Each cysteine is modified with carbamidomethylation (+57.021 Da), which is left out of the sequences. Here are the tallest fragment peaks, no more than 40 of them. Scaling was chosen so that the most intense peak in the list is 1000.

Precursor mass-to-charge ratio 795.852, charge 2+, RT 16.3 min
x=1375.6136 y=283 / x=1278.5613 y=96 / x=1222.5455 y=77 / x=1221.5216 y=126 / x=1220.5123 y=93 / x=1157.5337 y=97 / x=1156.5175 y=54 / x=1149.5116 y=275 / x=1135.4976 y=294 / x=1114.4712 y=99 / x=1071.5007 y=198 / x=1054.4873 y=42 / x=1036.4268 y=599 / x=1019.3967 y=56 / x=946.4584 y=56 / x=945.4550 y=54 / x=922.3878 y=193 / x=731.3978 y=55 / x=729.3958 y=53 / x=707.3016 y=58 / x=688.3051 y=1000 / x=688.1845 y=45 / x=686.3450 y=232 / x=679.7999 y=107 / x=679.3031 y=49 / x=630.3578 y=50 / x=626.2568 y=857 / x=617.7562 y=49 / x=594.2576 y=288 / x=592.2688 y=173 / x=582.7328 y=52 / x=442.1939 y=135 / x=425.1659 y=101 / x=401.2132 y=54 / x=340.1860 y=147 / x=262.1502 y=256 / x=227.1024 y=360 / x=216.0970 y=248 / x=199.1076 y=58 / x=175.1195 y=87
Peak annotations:
175.1195  y1
262.1502  y2
592.2688  y5
707.3016  y6
922.3878  y8
1036.4268  y9
1149.5116  y10
1278.5613  y11
1375.6136  y12
688.3051  y12++
216.0970  b2
442.1939  b4
1019.3967  y9-NH3
679.3031  y12-H2O++
679.7999  y12-NH3++
425.1659  b4-NH3
199.1076  PE-CO internal
227.1024  PE internal
340.1860  PEI internal
Putative IDs:
* TNPEINQSDSQDSR: 99%
Modifications: none
Chemical formula: C61H99N21O29
Share of listed intensity explained: 59%
Cleavages seen: 9 of 13
From protein: E3 ubiquitin-protein ligase TRIP12 (TRIP12, Q14669)
Location: 1568-1581
Protein's organism: Homo sapiens
Precursor neutral mass: 1589.689 Da

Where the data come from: Sample origin: Homo sapiens. Conditions of this sample: run type: fraction series; strain: Jurkat; material: cell lysate; extract: ubiquitinated peptides (COFRADIC enrichment); method: Q Exactive. Which fragmentation method? HCD.